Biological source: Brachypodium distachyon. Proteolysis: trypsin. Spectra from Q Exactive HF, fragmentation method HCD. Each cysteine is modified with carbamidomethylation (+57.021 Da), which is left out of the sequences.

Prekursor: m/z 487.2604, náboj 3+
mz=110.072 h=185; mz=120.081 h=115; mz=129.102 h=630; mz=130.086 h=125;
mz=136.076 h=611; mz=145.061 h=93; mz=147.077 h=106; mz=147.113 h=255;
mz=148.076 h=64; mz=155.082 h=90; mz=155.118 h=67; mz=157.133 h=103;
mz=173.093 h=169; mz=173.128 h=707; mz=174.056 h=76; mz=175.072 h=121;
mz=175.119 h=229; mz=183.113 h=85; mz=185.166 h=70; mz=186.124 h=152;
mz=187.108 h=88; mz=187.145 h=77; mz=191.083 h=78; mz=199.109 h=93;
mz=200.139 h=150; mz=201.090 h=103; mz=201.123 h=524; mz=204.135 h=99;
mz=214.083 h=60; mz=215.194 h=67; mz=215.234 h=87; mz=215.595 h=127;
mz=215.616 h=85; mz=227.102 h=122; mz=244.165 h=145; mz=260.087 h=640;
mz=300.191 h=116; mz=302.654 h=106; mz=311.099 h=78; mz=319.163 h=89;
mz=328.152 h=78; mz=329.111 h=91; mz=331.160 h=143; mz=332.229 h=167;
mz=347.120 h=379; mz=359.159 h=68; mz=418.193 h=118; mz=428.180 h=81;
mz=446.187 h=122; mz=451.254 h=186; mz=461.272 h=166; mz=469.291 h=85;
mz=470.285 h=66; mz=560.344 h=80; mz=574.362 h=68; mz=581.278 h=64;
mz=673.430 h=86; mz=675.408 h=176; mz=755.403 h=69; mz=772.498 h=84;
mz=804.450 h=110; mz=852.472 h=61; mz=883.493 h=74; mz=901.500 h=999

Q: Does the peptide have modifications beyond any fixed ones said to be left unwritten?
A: No, none.

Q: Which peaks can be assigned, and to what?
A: 147.113 y1 +K; 332.229 y3 +GK; 461.272 y4 +E; 574.362 y5 +I; 675.408 y6 +T; 804.450 y7 +E; 901.500 y8 +P; 451.254 y8^2; 201.123 b2 +IS; 129.102 y1-18; 130.086 y1-17; 883.493 y8-18; 183.113 b2-18; 173.128 a2; 260.087 SGD internal; 328.152 PET internal; 347.120 SSGD internal; 359.159 SGDV internal

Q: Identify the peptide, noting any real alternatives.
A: ISSGDVPETIEGKK
Estimated confidence: 98%

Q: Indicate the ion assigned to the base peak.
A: m/z 901.500, ion y8, the last 8 residues (PETIEGKK), charge 1+.

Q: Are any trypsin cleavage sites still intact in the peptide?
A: Number missed: 1, directly after K13.